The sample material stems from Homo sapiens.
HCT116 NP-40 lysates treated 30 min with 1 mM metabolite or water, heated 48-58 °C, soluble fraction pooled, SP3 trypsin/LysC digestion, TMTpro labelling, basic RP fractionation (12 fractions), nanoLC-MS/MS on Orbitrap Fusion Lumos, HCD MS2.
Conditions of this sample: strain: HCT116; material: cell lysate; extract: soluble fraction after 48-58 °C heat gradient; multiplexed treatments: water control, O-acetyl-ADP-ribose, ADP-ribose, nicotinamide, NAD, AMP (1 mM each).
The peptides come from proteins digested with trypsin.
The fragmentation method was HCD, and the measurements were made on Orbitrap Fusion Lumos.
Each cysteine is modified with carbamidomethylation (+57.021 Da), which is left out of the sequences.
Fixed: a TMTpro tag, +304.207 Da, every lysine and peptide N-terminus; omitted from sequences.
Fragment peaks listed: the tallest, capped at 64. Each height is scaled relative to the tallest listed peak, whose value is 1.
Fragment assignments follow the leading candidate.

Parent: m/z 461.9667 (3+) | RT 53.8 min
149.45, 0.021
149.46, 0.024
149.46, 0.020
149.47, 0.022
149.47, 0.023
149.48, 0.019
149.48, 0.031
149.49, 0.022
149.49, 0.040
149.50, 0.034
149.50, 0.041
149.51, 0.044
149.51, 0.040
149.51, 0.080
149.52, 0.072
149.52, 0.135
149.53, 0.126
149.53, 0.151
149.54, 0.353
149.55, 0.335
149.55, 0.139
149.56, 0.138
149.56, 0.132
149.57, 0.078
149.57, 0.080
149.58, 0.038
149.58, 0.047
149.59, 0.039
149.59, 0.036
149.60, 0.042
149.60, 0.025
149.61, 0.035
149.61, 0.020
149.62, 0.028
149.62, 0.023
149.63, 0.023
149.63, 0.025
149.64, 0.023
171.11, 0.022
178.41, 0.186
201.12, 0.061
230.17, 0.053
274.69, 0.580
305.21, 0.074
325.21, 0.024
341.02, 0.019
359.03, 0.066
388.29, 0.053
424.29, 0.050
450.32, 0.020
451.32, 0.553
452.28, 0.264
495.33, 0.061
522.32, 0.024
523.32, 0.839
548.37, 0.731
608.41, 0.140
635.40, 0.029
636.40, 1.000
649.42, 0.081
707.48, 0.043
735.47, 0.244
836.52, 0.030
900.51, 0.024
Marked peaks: 451.32 -> y1 +K, 548.37 -> y2 +P, 274.69 -> y2++, 649.42 -> y3 +T, 325.21 -> y3++, 452.28 -> b1 +F, 523.32 -> b2 +A, 636.40 -> b3 +L, 735.47 -> b4 +V, 836.52 -> b5 +T, 424.29 -> a1, 495.33 -> a2, 608.41 -> a3, 707.48 -> a4, 201.12 -> int. VT, 305.21 -> intact tag
Top hit: FALVTPK
Posterior probability: 0.95
Next best: none
Modified residues: only the fixed ones
Chemical formula: C54[13C]14H112N10[15N]4O15
Calculated mass: 1382.8783 Da
Precursor mass error: +0.0 ppm
Matched intensity: 61%
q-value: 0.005
Protein match: E3 SUMO-protein ligase RanBP2 (RANBP2, P49792)
Species: Homo sapiens
Measured neutral mass: 1382.878 Da